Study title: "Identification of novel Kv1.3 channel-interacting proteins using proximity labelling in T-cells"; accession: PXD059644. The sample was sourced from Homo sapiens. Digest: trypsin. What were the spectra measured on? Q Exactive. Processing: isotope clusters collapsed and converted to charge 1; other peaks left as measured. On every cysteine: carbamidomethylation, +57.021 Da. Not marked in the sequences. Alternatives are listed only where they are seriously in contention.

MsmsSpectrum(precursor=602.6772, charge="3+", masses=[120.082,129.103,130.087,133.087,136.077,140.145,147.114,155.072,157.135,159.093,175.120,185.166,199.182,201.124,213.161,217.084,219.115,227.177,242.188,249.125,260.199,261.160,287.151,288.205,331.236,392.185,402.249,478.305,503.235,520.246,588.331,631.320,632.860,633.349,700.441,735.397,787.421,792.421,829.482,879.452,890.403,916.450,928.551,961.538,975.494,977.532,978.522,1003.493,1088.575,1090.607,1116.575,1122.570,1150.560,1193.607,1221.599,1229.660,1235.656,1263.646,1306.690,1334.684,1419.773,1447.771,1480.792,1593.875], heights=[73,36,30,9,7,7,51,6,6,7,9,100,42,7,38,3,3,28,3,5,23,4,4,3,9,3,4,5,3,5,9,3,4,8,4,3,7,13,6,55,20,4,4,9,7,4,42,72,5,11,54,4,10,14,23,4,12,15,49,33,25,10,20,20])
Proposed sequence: VLLSEFRPSGELFAIK (confidence 0.99)
PTMs: none | Monoisotopic mass: 1805.0087 Da | Precursor error: +0.6 ppm | Bond coverage: 8 of 15 | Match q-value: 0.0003 | Source protein: Serine/threonine-protein kinase N1 (PKN1, Q16512) | Protein positions: 629-644 | Protein's organism: Homo sapiens | Neutral mass: 1805.010 Da | Order not fixed by the main ion series: V1-L2, S4-E5, F6-R7, P8-L12
Peak assignments: 120.082 [F immonium] | 129.103 [y1-H2O] | 130.087 [y1-NH3] | 147.114 [y1] | 185.166 [a2] | 213.161 [b2] | 242.188 [y2-H2O] | 260.199 [y2] | 331.236 [y3] | 478.305 [y4] | 632.860 [y11++] | 961.538 [y9] | 1480.792 [y13] | 1593.875 [y14]